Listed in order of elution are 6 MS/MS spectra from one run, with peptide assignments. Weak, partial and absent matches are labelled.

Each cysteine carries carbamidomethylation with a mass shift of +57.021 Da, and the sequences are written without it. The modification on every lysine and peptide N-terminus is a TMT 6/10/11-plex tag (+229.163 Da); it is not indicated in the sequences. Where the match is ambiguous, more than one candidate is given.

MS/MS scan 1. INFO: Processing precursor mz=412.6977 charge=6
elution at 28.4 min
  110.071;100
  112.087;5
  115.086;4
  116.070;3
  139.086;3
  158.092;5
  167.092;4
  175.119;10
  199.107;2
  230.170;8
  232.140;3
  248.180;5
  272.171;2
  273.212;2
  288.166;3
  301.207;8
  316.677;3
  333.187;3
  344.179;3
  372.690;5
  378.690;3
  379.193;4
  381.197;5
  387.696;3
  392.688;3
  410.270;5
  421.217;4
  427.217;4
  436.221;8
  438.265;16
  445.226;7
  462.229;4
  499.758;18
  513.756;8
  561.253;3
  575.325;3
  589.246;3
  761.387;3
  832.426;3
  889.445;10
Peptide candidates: {"AHHGEAGHHLPEPSS(ph)RETGR": "moderate, 75%", "AHHGEAGHHLPEPS(ph)SRETGR": "very low, 25%"}
Measured neutral mass: 2470.143 Da
What each peak is under the best match: {"110.07": "imm. H", "112.09": "imm. R-NH3", "158.09": "y1-NH3", "175.12": "y1", "230.17": "cleaved tag", "232.14": "y2", "273.21": "a1", "288.17": "b3^2+", "301.21": "b1", "316.68": "b4^2+", "333.19": "y3", "344.18": "y6-H3PO4^2+", "381.20": "b5^2+", "387.70": "y7-H3PO4^2+", "410.27": "a2", "436.22": "b7-H2O^2+", "438.27": "b2", "445.23": "b7^2+", "462.23": "y4", "513.76": "b8^2+", "575.33": "b3", "761.39": "b5", "832.43": "b6", "889.45": "b7"}

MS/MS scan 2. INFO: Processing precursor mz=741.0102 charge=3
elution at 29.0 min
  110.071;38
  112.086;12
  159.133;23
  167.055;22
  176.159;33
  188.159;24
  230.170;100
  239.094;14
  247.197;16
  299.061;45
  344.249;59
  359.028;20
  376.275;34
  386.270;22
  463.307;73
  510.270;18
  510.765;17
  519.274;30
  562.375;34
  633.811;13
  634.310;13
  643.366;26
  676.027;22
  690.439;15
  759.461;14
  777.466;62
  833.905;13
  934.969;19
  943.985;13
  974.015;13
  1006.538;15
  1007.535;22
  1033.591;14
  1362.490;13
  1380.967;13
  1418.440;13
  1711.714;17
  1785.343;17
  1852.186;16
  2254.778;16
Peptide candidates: {"RSRSHS(ph)DNDS(ph)QVSK": "moderate, 70%", "RS(ph)RSHSDNDS(ph)QVSK": "very low, 15%", "RSRS(ph)HSDNDS(ph)QVSK": "very low, 15%"}
Measured neutral mass: 2220.009 Da
What each peak is under the best match: {"110.07": "imm. H", "112.09": "imm. R-NH3", "230.17": "cleaved tag", "376.28": "y1", "386.27": "b1", "463.31": "y2", "519.27": "b7-H3PO4^2+", "562.38": "y3", "633.81": "b9-H3PO4^2+", "634.31": "b9-H3PO4^2+ iso1", "690.44": "y4", "759.46": "y5-H3PO4"}

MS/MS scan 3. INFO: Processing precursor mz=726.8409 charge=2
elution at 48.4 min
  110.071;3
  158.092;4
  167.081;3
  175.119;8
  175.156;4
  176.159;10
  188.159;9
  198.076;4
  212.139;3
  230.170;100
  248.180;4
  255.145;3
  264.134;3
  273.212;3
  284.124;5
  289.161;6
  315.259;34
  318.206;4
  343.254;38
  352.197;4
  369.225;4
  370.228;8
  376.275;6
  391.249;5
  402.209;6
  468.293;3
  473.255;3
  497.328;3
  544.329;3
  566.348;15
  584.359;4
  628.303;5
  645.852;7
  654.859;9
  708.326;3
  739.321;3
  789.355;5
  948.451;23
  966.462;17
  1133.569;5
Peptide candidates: {"IPGS(ph)PPESM(ox)GR": "high, 85%", "something unlisted": "very low, 15%"}
Matched intensity: 56%
Measured neutral mass: 1451.667 Da
What each peak is: {"158.09": "y1-NH3", "175.12": "y1", "230.17": "cleaved tag", "315.26": "a1", "343.25": "b1", "402.21": "y4-CH4SO", "497.33": "b3", "566.35": "b4-H3PO4", "628.30": "y6-CH4SO", "789.36": "y7"}

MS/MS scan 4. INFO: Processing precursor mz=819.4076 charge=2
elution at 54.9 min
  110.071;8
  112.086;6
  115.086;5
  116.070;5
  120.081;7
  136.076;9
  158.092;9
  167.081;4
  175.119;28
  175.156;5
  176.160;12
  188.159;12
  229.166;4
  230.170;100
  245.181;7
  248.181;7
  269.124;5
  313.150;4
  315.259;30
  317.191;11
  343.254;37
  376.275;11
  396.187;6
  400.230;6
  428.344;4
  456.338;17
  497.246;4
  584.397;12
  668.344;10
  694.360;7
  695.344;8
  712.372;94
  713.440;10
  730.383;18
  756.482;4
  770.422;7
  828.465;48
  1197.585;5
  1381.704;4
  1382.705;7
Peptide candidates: {"ILQEDPTNT(ph)AAR": "moderate, 80%", "ILQEDPT(ph)NTAAR": "very low, 15%"}
Measured neutral mass: 1636.801 Da
What each peak is under the best match: {"112.09": "imm. R-NH3", "158.09": "y1-NH3", "175.12": "y1", "230.17": "cleaved tag", "313.15": "internal PTN", "315.26": "a1", "317.19": "y3", "343.25": "b1", "400.23": "y4-H3PO4", "428.34": "a2", "456.34": "b2", "584.40": "b3", "712.37": "y7-H3PO4", "713.44": "b4", "770.42": "precursor-H3PO4^2+", "828.47": "b5", "1197.59": "y11-H3PO4"}

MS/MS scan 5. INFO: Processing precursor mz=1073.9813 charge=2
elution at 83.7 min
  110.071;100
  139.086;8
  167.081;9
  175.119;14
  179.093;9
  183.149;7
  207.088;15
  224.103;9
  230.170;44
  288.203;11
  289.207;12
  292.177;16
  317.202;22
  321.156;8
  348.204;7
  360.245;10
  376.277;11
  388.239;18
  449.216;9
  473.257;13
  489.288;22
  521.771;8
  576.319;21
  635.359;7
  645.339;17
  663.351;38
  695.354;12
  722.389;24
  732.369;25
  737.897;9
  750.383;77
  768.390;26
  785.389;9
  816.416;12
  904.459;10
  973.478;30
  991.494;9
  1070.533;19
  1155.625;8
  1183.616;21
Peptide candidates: {"SATSSSPGS(ph)PLHSLETS(ph)L": "very low, 35%", "SATSSSPGS(ph)PLHS(ph)LETSL": "very low, 30%", "SATSSSPGS(ph)PLHSLET(ph)SL": "very low, 25%"}
Measured neutral mass: 2145.948 Da
What each peak is under the best match: {"110.07": "imm. H", "230.17": "cleaved tag", "289.21": "a1", "317.20": "b1", "348.20": "internal PLH", "360.25": "a2", "388.24": "b2", "489.29": "b3", "576.32": "b4", "635.36": "a5", "645.34": "b5-H2O", "663.35": "b5", "722.39": "a6", "732.37": "b6-H2O", "750.38": "b6", "768.39": "y7-H3PO4", "904.46": "b8", "973.48": "b9-H3PO4", "1070.53": "b10-H3PO4", "1183.62": "b11-H3PO4"}

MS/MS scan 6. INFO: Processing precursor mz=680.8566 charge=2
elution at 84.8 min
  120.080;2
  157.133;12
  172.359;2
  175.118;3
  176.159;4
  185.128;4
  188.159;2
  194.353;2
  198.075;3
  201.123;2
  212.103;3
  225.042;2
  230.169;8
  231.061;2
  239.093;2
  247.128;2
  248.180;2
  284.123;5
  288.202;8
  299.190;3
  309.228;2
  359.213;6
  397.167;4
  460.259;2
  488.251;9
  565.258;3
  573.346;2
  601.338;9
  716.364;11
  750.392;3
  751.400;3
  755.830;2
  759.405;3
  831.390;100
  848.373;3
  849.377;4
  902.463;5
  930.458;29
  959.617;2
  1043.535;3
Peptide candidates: {"EELDDVIALD": "very high, 99%"}
Matched intensity: 73%
Measured neutral mass: 1359.699 Da
What each peak is: {"157.13": "internal IA-CO", "185.13": "internal IA", "230.17": "cleaved tag", "231.06": "internal DD", "247.13": "y2", "359.21": "b1", "460.26": "a2", "488.25": "b2", "573.35": "a3", "601.34": "b3", "716.36": "b4", "831.39": "b5", "902.46": "a6", "930.46": "b6", "1043.54": "b7"}

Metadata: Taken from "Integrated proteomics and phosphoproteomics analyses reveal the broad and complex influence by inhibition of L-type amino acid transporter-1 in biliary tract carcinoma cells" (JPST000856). Species: Homo sapiens. Experimental condition: strain: KKU-100; material: biliary tract cancer cells; extract: IMAC phosphopeptide enrichment. The proteins underwent trypsin digestion. The spectra were recorded on Q Exactive.